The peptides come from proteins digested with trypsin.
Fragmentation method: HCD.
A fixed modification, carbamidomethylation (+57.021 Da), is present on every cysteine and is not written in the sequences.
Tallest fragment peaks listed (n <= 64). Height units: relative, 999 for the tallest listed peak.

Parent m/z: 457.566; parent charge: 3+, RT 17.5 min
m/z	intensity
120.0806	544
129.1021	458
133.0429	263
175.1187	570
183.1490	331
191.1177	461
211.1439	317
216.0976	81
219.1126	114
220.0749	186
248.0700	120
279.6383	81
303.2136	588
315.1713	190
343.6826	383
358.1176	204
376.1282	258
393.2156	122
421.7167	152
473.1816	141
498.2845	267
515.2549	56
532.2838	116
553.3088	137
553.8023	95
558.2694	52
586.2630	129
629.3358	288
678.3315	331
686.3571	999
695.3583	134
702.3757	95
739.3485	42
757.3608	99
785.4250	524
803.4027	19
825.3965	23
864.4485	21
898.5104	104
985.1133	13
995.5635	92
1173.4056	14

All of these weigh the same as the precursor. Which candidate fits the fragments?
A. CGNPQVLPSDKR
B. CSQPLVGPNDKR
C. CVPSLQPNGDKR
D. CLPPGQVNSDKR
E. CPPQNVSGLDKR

Candidate B.

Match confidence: firm, 99%
Ions assigned: a1 (133.0429), y1 (175.1187), internal-PL-28 (183.1490), internal-PL (211.1439), internal-SQ (216.0976), a2 (220.0749), b2 (248.0700), y2 (303.2136), y5^2 (315.1713), y6^2 (343.6826), b3-18 (358.1176), b3 (376.1282), y7^2 (393.2156), b4 (473.1816), y9^2 (498.2845), y4-17 (515.2549), y4 (532.2838), y10-18^2 (553.3088), y10-17^2 (553.8023), a5 (558.2694), b5 (586.2630), y5 (629.3358), y6 (686.3571), y7 (785.4250), y8 (898.5104), y9 (995.5635)